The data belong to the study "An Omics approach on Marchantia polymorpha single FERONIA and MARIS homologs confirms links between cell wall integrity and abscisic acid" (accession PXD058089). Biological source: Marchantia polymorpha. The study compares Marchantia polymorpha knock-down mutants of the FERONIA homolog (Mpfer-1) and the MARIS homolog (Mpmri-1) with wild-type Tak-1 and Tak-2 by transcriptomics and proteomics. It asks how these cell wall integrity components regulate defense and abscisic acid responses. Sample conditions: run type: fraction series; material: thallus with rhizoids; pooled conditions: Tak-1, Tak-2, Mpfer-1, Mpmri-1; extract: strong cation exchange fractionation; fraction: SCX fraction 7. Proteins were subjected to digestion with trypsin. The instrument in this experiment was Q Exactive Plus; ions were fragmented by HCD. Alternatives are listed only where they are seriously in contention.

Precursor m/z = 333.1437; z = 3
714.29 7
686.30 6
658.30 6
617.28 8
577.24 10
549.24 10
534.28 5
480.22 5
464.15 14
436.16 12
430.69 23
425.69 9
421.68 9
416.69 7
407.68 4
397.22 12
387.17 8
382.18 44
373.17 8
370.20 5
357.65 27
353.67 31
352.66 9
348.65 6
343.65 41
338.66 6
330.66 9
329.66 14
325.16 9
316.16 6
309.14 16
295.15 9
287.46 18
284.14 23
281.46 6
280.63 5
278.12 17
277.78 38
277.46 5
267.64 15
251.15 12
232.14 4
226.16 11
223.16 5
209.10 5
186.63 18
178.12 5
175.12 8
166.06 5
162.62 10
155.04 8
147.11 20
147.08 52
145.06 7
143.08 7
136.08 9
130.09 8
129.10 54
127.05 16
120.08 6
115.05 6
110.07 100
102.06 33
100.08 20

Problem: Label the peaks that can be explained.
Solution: {"y2 +AG": 147.08, "y3 +H": 284.14, "y4 +I": 397.22, "y5 +H": 534.28, "y5^2": 267.64, "y6^2 +D": 325.16, "y7^2 +G": 353.67, "y8^2 +G": 382.18, "y9^2 +S": 425.69, "b7": 714.29, "b7^2": 357.65, "y8-18^2": 373.17, "y9-18^2": 416.69, "b7-18^2": 348.65, "a7": 686.30, "H immonium": 110.07}

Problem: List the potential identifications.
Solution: M[+15.9949]SGGDHIHAG - 0.99

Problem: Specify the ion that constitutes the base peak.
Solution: m/z: 110.07 | Ion: H immonium | Description: the immonium ion of histidine

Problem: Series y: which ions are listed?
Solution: y2, y3, y4, y5, y6, y7, y8 and y9.

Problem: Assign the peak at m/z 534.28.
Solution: The peak at m/z 534.28 is the ion y5, which here means the last 5 residues (HIHAG), charge 1+.

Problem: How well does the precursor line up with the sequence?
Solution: Using the theoretical m/z of 333.1434, one obtains an error of +0.9 ppm.